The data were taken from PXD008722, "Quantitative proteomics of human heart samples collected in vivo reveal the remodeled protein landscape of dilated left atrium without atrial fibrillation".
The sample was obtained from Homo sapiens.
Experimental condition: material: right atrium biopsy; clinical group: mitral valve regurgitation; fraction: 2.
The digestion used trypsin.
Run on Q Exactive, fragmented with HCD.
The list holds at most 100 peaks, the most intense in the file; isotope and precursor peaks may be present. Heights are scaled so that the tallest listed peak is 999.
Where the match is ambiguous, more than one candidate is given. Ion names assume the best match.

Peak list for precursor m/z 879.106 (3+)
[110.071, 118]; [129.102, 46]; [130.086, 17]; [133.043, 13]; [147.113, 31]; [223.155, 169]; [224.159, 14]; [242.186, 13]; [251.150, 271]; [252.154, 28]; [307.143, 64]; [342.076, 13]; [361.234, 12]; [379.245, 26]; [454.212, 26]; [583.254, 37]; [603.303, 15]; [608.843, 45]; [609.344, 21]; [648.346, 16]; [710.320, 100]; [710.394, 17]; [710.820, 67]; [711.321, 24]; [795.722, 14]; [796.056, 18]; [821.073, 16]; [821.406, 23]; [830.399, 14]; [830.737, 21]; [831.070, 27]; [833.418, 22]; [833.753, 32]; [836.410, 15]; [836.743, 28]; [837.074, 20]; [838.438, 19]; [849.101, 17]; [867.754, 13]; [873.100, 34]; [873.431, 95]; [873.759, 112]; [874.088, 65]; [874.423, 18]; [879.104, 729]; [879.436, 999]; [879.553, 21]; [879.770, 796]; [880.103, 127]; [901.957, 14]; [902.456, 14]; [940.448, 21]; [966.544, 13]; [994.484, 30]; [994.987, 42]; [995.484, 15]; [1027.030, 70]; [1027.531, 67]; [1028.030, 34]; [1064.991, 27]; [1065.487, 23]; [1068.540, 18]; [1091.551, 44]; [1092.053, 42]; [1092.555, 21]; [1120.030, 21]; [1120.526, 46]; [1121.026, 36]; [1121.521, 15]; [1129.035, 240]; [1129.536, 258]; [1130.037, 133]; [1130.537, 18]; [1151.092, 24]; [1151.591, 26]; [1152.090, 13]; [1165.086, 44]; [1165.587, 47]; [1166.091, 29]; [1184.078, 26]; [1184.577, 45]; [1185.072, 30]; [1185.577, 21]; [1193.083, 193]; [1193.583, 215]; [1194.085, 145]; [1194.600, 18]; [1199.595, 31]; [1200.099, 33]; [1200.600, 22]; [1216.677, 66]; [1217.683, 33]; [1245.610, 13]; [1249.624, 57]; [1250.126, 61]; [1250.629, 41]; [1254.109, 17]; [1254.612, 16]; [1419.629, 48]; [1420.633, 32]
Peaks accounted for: 110.071 imm. H, 129.102 y1-H2O, 130.086 y1-NH3, 133.043 imm. C(cam), 147.113 y1, 223.155 a2, 224.159 a2 iso1, 242.186 int. LK, 251.150 b2, 252.154 b2 iso1, 307.143 y2, 361.234 b3-H2O, 379.245 b3, 454.212 y3, 583.254 y4, 608.843 b11^2+, 609.344 b11^2+ iso1, 648.346 b6, 710.320 y12^2+, 710.820 y12^2+ iso1, 711.321 y12^2+ iso2, 795.722 y21^3+, 796.056 y21^3+ iso1, 833.418 y22^3+, 833.753 y22^3+ iso1, 873.100 precursor-H2O^3+, 873.431 precursor-NH3^3+, 873.759 precursor-NH3^3+ iso1, 874.088 precursor-NH3^3+ iso2, 874.423 precursor-NH3^3+ iso3, 879.104 precursor^3+, 879.436 precursor^3+ iso1, 879.770 precursor^3+ iso2, 880.103 precursor^3+ iso3, 994.484 y17^2+, 994.987 y17^2+ iso1, 995.484 y17^2+ iso2, 1027.030 b19^2+, 1027.531 b19^2+ iso1, 1028.030 b19^2+ iso2, 1091.551 b20^2+, 1092.053 b20^2+ iso1, 1092.555 b20^2+ iso2, 1120.030 y20-H2O^2+, 1120.526 y20-NH3^2+, 1121.026 y20-NH3^2+ iso1, 1121.521 y20-NH3^2+ iso2, 1129.035 y20^2+, 1129.536 y20^2+ iso1, 1130.037 y20^2+ iso2, 1130.537 y20^2+ iso3, 1165.086 b21^2+, 1165.587 b21^2+ iso1, 1166.091 b21^2+ iso2, 1184.078 y21-H2O^2+, 1184.577 y21-NH3^2+, 1185.072 y21-NH3^2+ iso1, 1185.577 y21-NH3^2+ iso2, 1193.083 y21^2+, 1193.583 y21^2+ iso1, 1194.085 y21^2+ iso2, 1216.677 b11, 1217.683 b11 iso1, 1249.624 y22^2+, 1250.126 y22^2+ iso1, 1250.629 y22^2+ iso2, 1419.629 y12, 1420.633 y12 iso1
Peptide: HLKPGDRVAIEPGAPRENDEFC[Carbamidomethyl]K
Probability: 0.99
Modifications: carbamidomethylation on C22 | Molecular formula: C113H179N35O36S | Monoisotopic mass: 2634.2973 Da | Bonds covered: 9 of 22 | From protein: Sorbitol dehydrogenase (SORD, Q00796) | Residues: 85-107 | Neutral mass: 2634.296 Da